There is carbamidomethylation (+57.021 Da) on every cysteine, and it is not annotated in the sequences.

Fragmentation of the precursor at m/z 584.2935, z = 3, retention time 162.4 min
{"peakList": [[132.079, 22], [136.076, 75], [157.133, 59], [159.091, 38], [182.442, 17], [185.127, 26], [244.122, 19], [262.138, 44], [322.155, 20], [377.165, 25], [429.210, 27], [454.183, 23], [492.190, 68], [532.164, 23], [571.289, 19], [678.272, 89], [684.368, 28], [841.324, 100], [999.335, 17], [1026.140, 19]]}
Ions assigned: y2 +DK 262.138 | y3 +D 377.165 | y4 +D 492.190 | y5 +W 678.272 | y6 +Y 841.324 | b2 +AL 185.127 | b6 684.368 | a2 157.133 | int. LEW 429.210 | int. WDDD 532.164 | imm. Y 136.076 | imm. W 159.091
Peptide matches:
- ALEWLALIYWDDDK (prob. 99%)
Modified residues: none | Monoisotopic mass: 1749.8614 Da | Precursor mass error: -1.6 ppm | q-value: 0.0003 | Protein match: Immunoglobulin heavy variable 2-5 (IGHV2-5, P01817) | Position in protein: 65-78 | Protein's organism: Homo sapiens | Measured neutral mass: 1749.859 Da | Residues whose order the peaks leave open: A1-L2, E3-A6, D13-K14

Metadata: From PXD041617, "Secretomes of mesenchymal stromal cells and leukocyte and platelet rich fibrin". Sample origin: Homo sapiens. Sample details: material: L-PRF conditioned medium; extract: conditioned medium, 3 kDa ultrafiltration. The peptides come from proteins digested with trypsin. Fragmentation was carried out by HCD, with LTQ Orbitrap Elite as the instrument.